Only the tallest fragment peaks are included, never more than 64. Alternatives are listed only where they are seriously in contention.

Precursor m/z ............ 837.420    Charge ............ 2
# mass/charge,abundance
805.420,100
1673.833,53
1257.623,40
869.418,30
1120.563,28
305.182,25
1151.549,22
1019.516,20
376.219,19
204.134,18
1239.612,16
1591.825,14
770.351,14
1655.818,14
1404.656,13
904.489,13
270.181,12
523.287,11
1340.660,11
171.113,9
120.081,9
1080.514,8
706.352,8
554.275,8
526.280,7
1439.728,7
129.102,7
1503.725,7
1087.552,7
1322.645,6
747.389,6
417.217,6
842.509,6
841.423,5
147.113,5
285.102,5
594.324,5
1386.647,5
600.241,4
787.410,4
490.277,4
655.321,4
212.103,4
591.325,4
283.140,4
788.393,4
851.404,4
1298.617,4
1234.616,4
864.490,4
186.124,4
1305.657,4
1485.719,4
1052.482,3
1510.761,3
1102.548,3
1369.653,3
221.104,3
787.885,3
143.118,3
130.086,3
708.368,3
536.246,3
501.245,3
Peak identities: y(8)+ (805.420) | precursor+ (1673.833) | y(12)+ (1257.623) | b(8)+ (869.418) | y(11)+ (1120.563) | y(3)+ (305.182) | b(11)+ (1151.549) | y(10)+ (1019.516) | y(4)+ (376.219) | y(2)+ (204.134) | y(12)-H2O+ (1239.612) | b(7)+ (770.351) | y(13)+ (1404.656) | y(9)+ (904.489) | b(3)+ (270.181) | y(5)+ (523.287) | y(13)-CH4SO+ (1340.660) | b(2)+ (171.113) | F immonium (120.081) | b(10)+ (1080.514) | b(7)-CH4SO+ (706.352) | b(5)+ (554.275) | a(5)+ (526.280) | y(14)-CH4SO+ (1439.728) | y(1)-H2O+ (129.102) | y(14)+ (1503.725) | b(11)-CH4SO+ (1087.552) | b(4)+ (417.217) | a(8)+ (841.423) | y(1)+ (147.113) | M(+15.99)H internal (285.102) | y(6)+ (594.324) | y(13)-H2O+ (1386.647) | y(8)-H2O+ (787.410) | b(5)-CH4SO+ (490.277) | b(6)+ (655.321) | PN internal (212.103) | b(6)-CH4SO+ (591.325) | PNA internal (283.140) | y(8)-NH3+ (788.393) | b(8)-H2O+ (851.404) | b(12)+ (1298.617) | b(12)-CH4SO+ (1234.616) | y(2)-H2O+ (186.124) | b(13)-CH4SO+ (1305.657) | y(14)-H2O+ (1485.719) | y(15)-CH4SO+ (1510.761) | y(11)-H2O+ (1102.548) | b(13)+ (1369.653) | y(15)++ (787.885) | a(2)+ (143.118) | y(1)-NH3+ (130.086) | y(7)+ (708.368) | PNAFA internal (501.245)
Assignment: VAVM(+15.99)HTDVPNAFATGK - confident, 99%
Modified residues: oxidation on M4
Calculated mass: 1672.8243 Da
Backbone bonds with an ion: 15 of 15
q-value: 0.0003
Protein match: Protease HtpX homolog (htpX, A0A2K5AS29)
Residues: 99-114
Organism: Candidatus Nitrosocaldus
Neutral mass: 1672.825 Da

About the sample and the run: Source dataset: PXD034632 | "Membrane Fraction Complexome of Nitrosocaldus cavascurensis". The analysed material came from Candidatus Nitrosocaldus cavascurensis. The study investigates the subunit composition of the archaeal ammonia monooxygenase (AMO) complex using blue-native PAGE complexome profiling of membrane protein complexes. This dataset covers the thermophilic ammonia-oxidizing archaeon Nitrosocaldus cavascurensis, grown as a bioreactor batch culture; selected gel bands from one membrane preparation were analysed by mass spectrometry. Experimental condition: material: cell membrane fraction; medium: freshwater medium with 1 mM ammonium chloride and 1 mM pyruvate; setting: bioreactor batch culture at 68 °C, pH 7.0; extract: n-dodecyl-beta-D-maltoside solubilized membrane proteins, blue-native PAGE gel bands. Peptides were generated by digestion with trypsin. The mass spectrometer used for acquisition was Q Exactive HF. Processing: isotope clusters collapsed and converted to charge 1; other peaks left as measured.